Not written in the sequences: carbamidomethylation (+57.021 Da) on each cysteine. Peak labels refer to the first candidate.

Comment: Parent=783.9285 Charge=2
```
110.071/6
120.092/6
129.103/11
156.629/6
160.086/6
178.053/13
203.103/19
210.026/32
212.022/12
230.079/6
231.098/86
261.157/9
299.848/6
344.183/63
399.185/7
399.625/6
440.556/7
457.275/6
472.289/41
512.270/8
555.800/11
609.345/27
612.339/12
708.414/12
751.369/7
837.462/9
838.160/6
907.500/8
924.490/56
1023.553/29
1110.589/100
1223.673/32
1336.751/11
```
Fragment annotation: y4 472.29, y5 609.35, y6 708.41, y7 837.46, y8 924.49, y9 1023.55, y10 1110.59, y10++ 555.80, y11 1223.67, y11++ 612.34, y12 1336.75, b2 231.10, b3 344.18, a2 203.10, immonium H 110.07
Sequence: TELISVSEVHPSRL - 99%
Elemental formula: C68H115N19O23 | Calculated mass: 1565.8413 Da | Matched intensity: 76% | Backbone bonds with an ion: 9 of 13 | Species: Homo sapiens | Measured neutral mass: 1565.842 Da | Order not shown by the fragments: T1-E2, P11-L14

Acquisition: Digestion enzyme: trypsin. For these measurements the instrument was Q Exactive and fragmentation was done by HCD.